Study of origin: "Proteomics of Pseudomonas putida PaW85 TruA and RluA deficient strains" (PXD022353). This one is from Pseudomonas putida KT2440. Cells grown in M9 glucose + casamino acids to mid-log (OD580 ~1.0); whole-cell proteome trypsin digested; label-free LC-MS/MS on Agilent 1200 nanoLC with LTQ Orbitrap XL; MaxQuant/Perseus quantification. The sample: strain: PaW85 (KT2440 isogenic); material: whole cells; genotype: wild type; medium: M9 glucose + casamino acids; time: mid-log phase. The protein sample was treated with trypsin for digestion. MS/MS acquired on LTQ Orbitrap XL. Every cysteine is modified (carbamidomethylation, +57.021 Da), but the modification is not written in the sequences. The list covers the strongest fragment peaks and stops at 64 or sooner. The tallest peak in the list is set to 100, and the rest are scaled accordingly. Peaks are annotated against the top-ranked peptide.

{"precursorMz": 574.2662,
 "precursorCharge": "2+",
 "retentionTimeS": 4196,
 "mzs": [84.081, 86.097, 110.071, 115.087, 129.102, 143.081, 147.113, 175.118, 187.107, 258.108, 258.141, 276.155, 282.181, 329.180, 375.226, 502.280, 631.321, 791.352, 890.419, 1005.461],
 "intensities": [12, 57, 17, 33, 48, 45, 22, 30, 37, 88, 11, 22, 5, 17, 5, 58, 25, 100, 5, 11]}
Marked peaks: {"175.118": "y1 +R", "502.280": "y4 +PVM", "631.321": "y5 +E", "791.352": "y6 +C", "890.419": "y7 +V", "1005.461": "y8 +D", "143.081": "b2 +AA", "258.108": "b3 +D", "115.087": "a2"}
Shortlist:
* AADVCEPVMR - 0.99
Matched intensity: 61%
Backbone bonds with an ion: 6 of 9
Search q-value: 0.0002
Species: Pseudomonas putida